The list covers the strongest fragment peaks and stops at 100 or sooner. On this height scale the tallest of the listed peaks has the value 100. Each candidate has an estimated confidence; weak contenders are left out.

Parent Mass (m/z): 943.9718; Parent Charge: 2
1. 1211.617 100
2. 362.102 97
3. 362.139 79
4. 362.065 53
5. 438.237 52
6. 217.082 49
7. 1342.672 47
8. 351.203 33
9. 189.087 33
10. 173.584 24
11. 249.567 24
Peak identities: 351.203 [y_3 +GFK], 438.237 [y_4 +S], 1211.617 [y_10], 1342.672 [y_11 +M], 217.082 [b_2 +SE], 189.087 [a_2]
Suggested sequence: SELSQMFQQAWISGFK, probability 90%
Modifications: none
Theoretical neutral mass: 1885.9033 Da
Precursor error: +13.7 ppm
Share of listed intensity explained: 53%
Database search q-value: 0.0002
Protein: Recoverin family protein DDB_G0274781 (DDB_G0274781, Q86A72)
Protein positions: 137-152
Observed mass: 1885.929 Da

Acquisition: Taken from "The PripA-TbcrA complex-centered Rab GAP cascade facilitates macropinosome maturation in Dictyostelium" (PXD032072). Sample from Dictyostelium discoideum. Cleaved with trypsin. Mass spectrometer Q Exactive, fragmentation HCD.